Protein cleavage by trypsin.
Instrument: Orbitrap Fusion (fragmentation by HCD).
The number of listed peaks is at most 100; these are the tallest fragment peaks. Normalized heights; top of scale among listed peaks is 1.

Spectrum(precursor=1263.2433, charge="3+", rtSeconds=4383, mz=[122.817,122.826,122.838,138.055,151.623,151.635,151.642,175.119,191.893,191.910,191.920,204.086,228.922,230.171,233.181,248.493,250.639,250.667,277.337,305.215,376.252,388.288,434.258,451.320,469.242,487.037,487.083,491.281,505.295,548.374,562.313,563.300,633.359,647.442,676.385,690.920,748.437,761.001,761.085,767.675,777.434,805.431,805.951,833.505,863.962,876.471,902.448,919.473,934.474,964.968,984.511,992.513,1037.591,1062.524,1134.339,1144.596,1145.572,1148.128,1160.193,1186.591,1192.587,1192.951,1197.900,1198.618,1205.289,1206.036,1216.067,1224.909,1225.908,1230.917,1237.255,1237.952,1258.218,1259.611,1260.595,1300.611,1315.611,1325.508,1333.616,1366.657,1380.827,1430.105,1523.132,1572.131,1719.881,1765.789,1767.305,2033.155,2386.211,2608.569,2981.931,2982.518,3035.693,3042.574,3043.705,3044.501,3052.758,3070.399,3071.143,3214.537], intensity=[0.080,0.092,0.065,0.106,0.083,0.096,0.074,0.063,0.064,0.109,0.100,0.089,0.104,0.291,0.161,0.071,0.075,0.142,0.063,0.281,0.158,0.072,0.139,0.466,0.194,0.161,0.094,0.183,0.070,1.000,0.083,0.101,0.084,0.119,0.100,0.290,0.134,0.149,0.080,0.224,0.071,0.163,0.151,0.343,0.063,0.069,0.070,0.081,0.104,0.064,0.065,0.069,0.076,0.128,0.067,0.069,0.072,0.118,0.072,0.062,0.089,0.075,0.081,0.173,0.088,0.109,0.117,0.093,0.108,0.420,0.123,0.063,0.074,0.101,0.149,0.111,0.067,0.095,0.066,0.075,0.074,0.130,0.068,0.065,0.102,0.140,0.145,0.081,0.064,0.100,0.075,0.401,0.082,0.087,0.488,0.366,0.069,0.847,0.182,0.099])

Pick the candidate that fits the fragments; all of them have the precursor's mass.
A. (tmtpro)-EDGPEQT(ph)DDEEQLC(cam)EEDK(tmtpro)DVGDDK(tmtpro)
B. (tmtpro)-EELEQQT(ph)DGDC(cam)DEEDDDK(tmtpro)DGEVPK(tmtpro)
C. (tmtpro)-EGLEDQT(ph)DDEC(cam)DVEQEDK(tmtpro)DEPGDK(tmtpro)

B ((tmtpro)-EELEQQT(ph)DGDC(cam)DEEDDDK(tmtpro)DGEVPK(tmtpro)). Matched b and y ions by option: 2 for A, 14 for B and 3 for C.

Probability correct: 99%
Ions assigned: 548.374: y2 | 451.320: y1 | 833.505: y5 | 690.920: y7^2 | 305.215: tag ion | 805.431: b4 | 805.951: y9^2 | 434.258: b1 | 748.437: y8^2 | 647.442: y3 | 1216.067: y16^2 | 563.300: b2 | 1259.611: b8-98 | 676.385: b3 | 919.473: y11-17^2 | 1380.827: y7 | 777.434: a4 | 1144.596: b7-98 | 992.513: y12^2